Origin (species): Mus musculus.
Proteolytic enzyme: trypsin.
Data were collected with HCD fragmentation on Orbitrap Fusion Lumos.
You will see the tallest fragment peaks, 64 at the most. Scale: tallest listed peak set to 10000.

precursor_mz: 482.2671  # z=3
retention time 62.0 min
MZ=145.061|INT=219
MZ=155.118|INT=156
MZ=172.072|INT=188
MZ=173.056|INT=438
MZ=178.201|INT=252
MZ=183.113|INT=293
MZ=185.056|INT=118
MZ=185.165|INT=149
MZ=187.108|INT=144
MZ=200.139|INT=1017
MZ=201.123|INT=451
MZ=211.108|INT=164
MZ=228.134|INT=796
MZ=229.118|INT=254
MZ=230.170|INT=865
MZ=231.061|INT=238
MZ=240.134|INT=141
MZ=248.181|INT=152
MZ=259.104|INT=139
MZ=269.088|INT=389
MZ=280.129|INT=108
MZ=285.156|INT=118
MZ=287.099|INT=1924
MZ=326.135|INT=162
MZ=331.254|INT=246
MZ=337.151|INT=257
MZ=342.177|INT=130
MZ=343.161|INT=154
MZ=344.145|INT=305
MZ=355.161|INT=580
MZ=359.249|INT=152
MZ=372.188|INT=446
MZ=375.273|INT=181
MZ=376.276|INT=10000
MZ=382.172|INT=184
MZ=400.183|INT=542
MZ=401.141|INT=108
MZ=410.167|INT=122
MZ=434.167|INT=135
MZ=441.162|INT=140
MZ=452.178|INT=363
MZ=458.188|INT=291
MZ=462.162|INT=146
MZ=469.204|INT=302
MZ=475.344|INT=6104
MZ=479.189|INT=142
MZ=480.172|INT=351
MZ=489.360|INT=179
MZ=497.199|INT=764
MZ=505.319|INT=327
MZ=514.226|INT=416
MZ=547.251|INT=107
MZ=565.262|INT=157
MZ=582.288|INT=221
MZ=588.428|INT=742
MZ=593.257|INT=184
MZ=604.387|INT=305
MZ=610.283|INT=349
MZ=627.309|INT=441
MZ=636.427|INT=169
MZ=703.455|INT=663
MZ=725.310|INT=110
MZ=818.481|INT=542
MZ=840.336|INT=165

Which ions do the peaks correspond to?
y1	376.276
y2	475.344
y3	588.428
y4	703.455
y5	818.481
b2	173.056
b3	287.099
b4	400.183
b5	514.226
b6	627.309
y1-NH3	359.249
b3-H2O	269.088
b4-H2O	382.172
b5-NH3	497.199
b6-NH3	610.283
b7-NH3	725.310
b8-NH3	840.336
a2	145.061
a3	259.104
a4	372.188
GN internal	172.072
NI-CO internal	200.139
ID-CO internal	201.123
NI internal	228.134
ID internal	229.118
DD internal	231.061
GNI internal	285.156
NIN internal	342.177
NID internal	343.161
IDD internal	344.145
NIDD internal	458.188
tag ion	230.170

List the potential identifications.
DGNINIDDLVK(tmt) - 99%